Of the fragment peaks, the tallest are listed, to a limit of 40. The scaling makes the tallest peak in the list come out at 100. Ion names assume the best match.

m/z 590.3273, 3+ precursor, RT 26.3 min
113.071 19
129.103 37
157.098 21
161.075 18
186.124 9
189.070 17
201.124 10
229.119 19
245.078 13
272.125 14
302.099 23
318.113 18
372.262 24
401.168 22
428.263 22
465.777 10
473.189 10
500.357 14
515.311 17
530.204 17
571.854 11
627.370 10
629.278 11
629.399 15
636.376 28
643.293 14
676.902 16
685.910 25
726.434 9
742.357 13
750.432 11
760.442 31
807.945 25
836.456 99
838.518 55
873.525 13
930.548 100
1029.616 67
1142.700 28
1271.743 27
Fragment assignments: 428.263 -> y4 | 838.518 -> y8 | 676.902 -> y13^2 | 726.434 -> y14^2 +V | 189.070 -> b2 +GM | 318.113 -> b3 +E | 161.075 -> a2
First choice: GMEVIDTGKPITVPVGR
Confidence: 90%
Modifications: none
Elemental formula: C77H133N21O24S
Explained intensity: 16%
Bond coverage: 5 of 16
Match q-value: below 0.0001
From protein: ATP synthase subunit beta (atpD, A0A1M6HP77)
Location: 67-83
Precursor neutral mass: 1767.960 Da
Order not shown by the fragments: G1-M2, I5-K9, P10-V13, P14-R17

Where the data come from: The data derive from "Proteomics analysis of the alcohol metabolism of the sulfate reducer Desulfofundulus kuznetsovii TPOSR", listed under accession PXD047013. Origin (species): Desulfofundulus sp. TPOSR. The peptides result from digestion with trypsin. Mass spectrometer Orbitrap Exploris 480, fragmentation HCD.